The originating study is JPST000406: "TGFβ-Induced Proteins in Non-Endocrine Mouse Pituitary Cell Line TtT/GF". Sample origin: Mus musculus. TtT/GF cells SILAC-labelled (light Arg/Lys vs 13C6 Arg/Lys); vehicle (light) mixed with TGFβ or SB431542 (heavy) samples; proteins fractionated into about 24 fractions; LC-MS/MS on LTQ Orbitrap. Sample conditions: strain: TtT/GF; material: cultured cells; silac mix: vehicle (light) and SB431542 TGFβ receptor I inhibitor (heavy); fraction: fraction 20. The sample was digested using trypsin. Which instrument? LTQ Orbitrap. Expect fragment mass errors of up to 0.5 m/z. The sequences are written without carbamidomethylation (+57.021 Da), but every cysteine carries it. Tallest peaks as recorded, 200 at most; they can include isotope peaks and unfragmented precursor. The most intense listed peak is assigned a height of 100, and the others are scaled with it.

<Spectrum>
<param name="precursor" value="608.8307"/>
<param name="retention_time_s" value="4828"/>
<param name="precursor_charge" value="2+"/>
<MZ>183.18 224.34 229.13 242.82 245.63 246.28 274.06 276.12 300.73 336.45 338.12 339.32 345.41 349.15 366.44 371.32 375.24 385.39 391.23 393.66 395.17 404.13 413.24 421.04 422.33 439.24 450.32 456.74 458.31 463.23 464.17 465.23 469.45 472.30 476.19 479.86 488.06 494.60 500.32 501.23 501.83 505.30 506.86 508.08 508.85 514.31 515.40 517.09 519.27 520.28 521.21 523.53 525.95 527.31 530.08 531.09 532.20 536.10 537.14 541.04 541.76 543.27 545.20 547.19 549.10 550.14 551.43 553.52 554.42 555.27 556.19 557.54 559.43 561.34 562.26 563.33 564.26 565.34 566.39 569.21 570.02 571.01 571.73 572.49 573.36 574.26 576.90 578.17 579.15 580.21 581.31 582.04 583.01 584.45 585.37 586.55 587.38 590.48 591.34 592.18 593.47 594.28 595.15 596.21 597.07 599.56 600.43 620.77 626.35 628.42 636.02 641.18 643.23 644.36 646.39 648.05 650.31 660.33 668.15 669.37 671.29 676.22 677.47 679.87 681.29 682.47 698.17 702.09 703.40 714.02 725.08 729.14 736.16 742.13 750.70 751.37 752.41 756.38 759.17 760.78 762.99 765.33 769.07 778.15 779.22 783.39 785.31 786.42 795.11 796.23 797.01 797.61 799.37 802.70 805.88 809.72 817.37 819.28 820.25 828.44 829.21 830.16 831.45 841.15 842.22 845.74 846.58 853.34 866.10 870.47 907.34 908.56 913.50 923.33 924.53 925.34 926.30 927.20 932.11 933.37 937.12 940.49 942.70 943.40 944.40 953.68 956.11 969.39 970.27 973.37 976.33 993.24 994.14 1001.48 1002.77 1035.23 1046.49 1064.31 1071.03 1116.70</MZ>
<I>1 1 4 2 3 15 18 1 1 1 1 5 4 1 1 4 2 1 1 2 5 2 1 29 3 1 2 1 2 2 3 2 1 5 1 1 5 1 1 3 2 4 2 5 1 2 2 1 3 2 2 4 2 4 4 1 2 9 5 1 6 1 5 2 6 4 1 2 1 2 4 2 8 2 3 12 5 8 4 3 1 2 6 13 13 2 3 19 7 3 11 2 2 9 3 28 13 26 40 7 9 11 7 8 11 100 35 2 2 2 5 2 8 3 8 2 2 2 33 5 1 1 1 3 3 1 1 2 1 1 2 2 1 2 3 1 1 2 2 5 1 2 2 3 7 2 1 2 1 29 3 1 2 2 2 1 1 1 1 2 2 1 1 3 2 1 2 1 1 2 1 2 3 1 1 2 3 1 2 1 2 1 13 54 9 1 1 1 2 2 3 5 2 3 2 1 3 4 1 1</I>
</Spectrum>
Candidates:
  CLFQSPLFAK(+6) | 99%
PTMs: a heavy SILAC label on K10
Chemical formula: C51[13C]6H87N13O14S
Calculated mass: 1215.6417 Da
Explained intensity: 32%
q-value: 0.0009
Taxon: Mus musculus
Observed mass: 1215.647 Da
Peak annotations:
ion	m/z
b2	274.06
b3	421.04
b4	549.10
y5	581.31
precursor-18^2	599.56
b5	636.02
y6-18	650.31
y6	668.15
y7	796.23
b7-17	829.21
b7-17 iso1	830.16
y8-18	925.34
y8	943.40
y8 iso1	944.40
b8-17	976.33
b8	993.24
b8 iso1	994.14
b9-18	1046.49
b9	1064.31